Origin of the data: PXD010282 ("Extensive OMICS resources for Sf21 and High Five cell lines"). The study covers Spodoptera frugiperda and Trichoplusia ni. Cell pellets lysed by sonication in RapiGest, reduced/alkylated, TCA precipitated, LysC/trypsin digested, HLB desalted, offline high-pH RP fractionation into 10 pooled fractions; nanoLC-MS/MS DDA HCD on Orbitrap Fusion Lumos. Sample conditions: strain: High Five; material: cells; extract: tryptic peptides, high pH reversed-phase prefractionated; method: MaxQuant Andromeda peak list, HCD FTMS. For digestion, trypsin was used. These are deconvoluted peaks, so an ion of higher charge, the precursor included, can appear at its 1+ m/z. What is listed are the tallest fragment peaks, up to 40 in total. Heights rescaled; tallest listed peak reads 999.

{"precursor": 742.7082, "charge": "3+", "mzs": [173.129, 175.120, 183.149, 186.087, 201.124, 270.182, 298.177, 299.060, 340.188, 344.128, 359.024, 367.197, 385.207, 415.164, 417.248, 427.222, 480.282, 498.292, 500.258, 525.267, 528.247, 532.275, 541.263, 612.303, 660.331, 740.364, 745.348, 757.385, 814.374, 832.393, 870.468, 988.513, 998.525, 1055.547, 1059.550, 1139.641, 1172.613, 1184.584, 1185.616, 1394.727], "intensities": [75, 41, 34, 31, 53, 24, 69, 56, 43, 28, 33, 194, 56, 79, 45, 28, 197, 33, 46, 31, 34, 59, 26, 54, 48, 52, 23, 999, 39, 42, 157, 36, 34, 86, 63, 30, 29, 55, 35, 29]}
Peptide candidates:
  SLTGEAWSPLEGQLPQDLER (prob. 0.99)
Elemental formula: C97H152N26O34 | Calculated monoisotopic mass: 2225.0964 Da | Error: +2.8 ppm | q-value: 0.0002 | Taxon: Trichoplusia ni | Observed mass: 2225.103 Da | Residues whose order the peaks leave open: S1-L2, T3-W7, P9-L10, L18-E19
Annotated peaks: 175.120 y1+, 417.248 y3+, 532.275 y4+, 660.331 y5+, 757.385 y6+, 870.468 y7+, 998.525 y8+, 1055.547 y9+, 1184.584 y10+, 1394.727 y12+, 201.124 b2+, 745.348 b7+, 832.393 b8+, 740.364 y6-NH3+, 427.222 y7-NH3++, 541.263 b6-H2O+, 814.374 b8-H2O+, 173.129 a2+, 186.087 int. GQ, 298.177 int. SPL, 340.188 int. PLE, 525.267 int. PLEGQ